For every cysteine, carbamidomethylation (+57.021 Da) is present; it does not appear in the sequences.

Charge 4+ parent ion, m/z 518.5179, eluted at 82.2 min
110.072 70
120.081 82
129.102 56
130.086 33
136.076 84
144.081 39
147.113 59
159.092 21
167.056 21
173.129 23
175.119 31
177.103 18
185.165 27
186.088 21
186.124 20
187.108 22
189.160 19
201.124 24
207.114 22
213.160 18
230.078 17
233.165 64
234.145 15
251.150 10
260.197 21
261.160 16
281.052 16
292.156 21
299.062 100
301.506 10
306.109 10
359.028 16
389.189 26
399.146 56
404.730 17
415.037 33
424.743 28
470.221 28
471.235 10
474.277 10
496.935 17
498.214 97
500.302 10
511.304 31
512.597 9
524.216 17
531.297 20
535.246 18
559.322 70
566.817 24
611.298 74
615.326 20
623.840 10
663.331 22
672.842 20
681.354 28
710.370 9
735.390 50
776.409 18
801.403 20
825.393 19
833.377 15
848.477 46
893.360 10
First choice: CTHVLVDNANVLSHHNLK
P(correct): 99%
Modifications: only the fixed ones; Theoretical neutral mass: 2070.0429 Da; Explained intensity: 42%; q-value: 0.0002; From protein: Poly [ADP-ribose] polymerase (PARP4, A0A8V0XGA9); Residues: 43-60; Species: Gallus gallus
Fragment annotation: imm H 110.072; y1-H2O 129.102; y1-NH3 130.086; y1 147.113; y2 260.197; b3 399.146; y7^2+ 424.743; b8^2+ 470.221; y8^2+ 474.277; b4 498.214; y4 511.304; y9^2+ 531.297; y10^2+ 566.817; b5 611.298; y11-NH3^2+ 615.326; y11^2+ 623.840; y12-NH3^2+ 672.842; y12^2+ 681.354; b6 710.370; y6 735.390; b7 825.393; y7 848.477

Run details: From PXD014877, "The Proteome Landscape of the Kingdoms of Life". Sample details: organism: Gallus gallus; fraction: high-pH fraction 7. The peptides result from digestion with trypsin. The measurements used Q Exactive as the mass spectrometer and HCD for fragmentation.